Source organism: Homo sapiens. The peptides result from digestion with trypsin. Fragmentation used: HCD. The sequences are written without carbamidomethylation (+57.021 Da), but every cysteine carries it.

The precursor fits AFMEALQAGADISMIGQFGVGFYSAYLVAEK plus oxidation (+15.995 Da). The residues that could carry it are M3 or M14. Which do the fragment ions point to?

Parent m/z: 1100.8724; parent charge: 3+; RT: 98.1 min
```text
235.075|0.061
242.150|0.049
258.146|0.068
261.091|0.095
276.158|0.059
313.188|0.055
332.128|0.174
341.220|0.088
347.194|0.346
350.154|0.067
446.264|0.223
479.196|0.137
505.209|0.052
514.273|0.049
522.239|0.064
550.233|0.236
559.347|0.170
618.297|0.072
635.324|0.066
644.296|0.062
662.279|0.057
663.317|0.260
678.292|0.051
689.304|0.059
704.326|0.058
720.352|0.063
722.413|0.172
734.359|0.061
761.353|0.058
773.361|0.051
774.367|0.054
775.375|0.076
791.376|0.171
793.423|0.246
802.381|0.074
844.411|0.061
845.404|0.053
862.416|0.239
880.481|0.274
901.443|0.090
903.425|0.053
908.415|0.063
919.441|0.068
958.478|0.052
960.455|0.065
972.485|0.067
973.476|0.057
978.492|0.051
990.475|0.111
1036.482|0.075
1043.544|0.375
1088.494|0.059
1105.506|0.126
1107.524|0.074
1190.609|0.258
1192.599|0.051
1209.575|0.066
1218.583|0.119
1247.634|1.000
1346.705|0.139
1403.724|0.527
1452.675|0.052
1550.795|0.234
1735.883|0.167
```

b5 at 550.233, b6 at 663.317 and b8 at 862.416 can be explained by M14 but not by M3. It sits on M14: AFMEALQAGADISM[+15.9949]IGQFGVGFYSAYLVAEK.

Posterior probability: 99%
Identified fragments:
235.075: int. SM[+15.9949]
242.150: int. LQ
258.146: y2-H2O
261.091: int. ME
276.158: y2
313.188: int. ALQ
332.128: int. MEA
347.194: y3
350.154: b3
446.264: y4
479.196: b4
522.239: a5
550.233: b5
559.347: y5
635.324: a6
663.317: b6
722.413: y6
773.361: b7-H2O
791.376: b7
844.411: b8-H2O
862.416: b8
880.481: y8
919.441: b9
990.475: b10
1043.544: y9
1105.506: b11
1190.609: y10
1218.583: b12
1247.634: y11
1346.705: y12
1403.724: y13
1452.675: b14
1550.795: y14
1735.883: y16